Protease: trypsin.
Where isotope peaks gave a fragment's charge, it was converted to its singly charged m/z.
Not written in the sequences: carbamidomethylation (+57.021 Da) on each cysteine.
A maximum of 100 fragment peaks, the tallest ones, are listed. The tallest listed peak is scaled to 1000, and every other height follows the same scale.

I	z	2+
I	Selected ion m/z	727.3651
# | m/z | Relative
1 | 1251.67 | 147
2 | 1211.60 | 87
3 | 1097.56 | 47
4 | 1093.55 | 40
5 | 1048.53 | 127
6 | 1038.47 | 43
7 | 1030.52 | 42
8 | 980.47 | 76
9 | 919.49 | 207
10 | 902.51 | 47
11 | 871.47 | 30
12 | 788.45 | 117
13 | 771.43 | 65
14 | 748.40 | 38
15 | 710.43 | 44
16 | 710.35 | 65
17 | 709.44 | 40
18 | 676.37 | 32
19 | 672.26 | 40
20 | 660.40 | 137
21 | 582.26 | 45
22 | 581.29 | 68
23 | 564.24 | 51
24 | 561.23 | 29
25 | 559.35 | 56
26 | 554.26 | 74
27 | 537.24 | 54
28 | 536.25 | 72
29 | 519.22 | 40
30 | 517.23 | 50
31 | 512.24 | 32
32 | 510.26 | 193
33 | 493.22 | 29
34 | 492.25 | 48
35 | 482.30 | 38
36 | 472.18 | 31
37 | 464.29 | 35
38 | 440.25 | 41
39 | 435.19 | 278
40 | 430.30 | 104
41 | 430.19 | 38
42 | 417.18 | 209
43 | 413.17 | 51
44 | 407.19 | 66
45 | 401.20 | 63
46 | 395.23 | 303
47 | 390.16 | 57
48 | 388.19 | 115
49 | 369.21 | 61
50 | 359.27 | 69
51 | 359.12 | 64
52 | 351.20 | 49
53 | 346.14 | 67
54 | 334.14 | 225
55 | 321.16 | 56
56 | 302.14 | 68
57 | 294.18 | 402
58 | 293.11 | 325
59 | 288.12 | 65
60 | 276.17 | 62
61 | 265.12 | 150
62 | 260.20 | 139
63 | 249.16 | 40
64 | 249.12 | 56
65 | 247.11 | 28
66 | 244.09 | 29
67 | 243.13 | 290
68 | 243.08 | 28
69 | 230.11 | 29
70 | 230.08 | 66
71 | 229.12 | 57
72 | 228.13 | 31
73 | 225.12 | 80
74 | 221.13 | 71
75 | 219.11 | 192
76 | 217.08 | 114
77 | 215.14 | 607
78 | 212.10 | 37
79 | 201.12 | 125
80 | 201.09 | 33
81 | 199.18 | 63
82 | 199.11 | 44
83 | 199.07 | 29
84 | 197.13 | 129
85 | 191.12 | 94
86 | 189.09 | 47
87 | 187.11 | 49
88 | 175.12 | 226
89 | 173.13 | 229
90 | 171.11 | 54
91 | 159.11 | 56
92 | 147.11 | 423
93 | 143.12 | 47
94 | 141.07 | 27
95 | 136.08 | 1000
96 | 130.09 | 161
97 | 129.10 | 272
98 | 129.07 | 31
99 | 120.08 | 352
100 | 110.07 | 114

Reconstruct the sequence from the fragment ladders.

Precursor m/z = 727.3651, charge = 2+, neutral mass = 1452.716 Da.

From the C-terminus, the y series, with water plus one proton (19.018) as its origin:
y1 147.11: +128.09 = K
y2 260.20: +113.09 = L/I
y3 359.27: +99.07 = V
y4 430.30: +71.03 = A
y5 559.35: +129.05 = E
y6 660.40: +101.05 = T
y7 788.45: +128.05 = Q
y8 919.49: +131.04 = M
y9 1048.53: +129.04 = E
y10 1211.60: +163.07 = Y
From the last y ion up to MH+: 242.12 = tentatively E + L/I, or K + N, order unknown

These steps get as far as {242.12}YEMQTEAVLK, leaving the gaps open. Leu and Ile weigh the same, so both are written L.

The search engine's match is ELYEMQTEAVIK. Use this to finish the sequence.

242.12 Da is EL, whose residues add up to 242.127.
Calculated mass 1452.717 Da; observed 1452.716 Da.

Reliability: 0.99
Ions assigned:
129.10 → y1-H2O
130.09 → y1-NH3
136.08 → imm(Y)
147.11 → y1
215.14 → a2
225.12 → b2-H2O
243.13 → b2
260.20 → y2
302.14 → int(TEA)
359.27 → y3
388.19 → b3-H2O
401.20 → int(TEAV)
430.19 → int(QTEA)
430.30 → y4
517.23 → b4-H2O
537.24 → int(LYEM)
559.35 → y5
660.40 → y6
771.43 → y7-NH3
788.45 → y7
919.49 → y8
1030.52 → y9-H2O
1048.53 → y9
1211.60 → y10